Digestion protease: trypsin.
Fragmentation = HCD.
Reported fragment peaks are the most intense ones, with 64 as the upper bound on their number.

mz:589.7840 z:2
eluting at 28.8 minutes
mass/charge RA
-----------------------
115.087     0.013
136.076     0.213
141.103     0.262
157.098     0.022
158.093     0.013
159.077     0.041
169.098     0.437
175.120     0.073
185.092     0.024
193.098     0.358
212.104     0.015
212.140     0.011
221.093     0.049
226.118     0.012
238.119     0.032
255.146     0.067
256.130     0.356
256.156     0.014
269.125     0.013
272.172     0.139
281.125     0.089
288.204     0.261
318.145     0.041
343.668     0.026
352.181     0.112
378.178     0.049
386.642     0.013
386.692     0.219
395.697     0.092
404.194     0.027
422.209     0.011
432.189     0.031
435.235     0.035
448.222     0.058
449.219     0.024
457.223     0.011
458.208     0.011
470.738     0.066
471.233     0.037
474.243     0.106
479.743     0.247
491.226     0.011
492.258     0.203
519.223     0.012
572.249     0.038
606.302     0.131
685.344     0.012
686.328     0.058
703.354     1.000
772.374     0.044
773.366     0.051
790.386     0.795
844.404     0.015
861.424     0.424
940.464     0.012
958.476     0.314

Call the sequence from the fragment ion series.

Precursor m/z 589.7840, charge 2+, neutral mass 1177.553 Da.

Here is the y series, read from the C-terminus and starting from water plus a proton (19.018):
y1 175.120: +156.102 = R
y2 272.172: +97.052 = P
y3 435.235: +163.063 = Y
y4 492.258: +57.023 = G
y5 606.302: +114.044 = N
y6 703.354: +97.052 = P
y7 790.386: +87.032 = S
y8 861.424: +71.038 = A
y9 958.476: +97.052 = P
Step from the final y ion to the whole peptide (MH+): 220.08 = a gap, perhaps G + Y

b series, N-terminal residue first, counted from a proton (1.007):
b2 221.093: +220.086 = a gap, perhaps G + Y
b3 318.145: +97.052 = P

These steps get as far as (220.086 Da)PASPNGYPR, leaving the gaps open.

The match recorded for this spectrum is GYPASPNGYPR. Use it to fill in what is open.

- GY: calculated 220.085, observed 220.086
Peptide mass: 1177.552 Da (calculated).

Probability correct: 99%
Fragment ions: 703.354: y6, 790.386: y7, 169.098: internal PA, 861.424: y8, 193.098: a2, 256.130: internal PAS, 958.476: y9, 141.103: internal PA-CO, 479.743: y9++, 386.692: y7-H2O++, 136.076: imm. Y, 492.258: y4, 272.172: y2, 606.302: y5, 352.181: y6++, 395.697: y7++, 175.120: y1, 255.146: y2-NH3, 470.738: y9-H2O++, 686.328: y6-NH3, 773.366: y7-NH3, 221.093: b2, 772.374: y7-H2O, 159.077: internal AS, 318.145: b3, 471.233: y9-NH3++, 435.235: y3, 238.119: internal PAS-H2O, 432.189: internal PNGY, 343.668: y6-NH3++, 185.092: internal SP, 157.098: internal SP-CO, 212.104: internal PN, 844.404: y8-NH3, 269.125: internal PNG, 158.093: y1-NH3, 940.464: y9-H2O, 422.209: y8-H2O++, 458.208: b5-H2O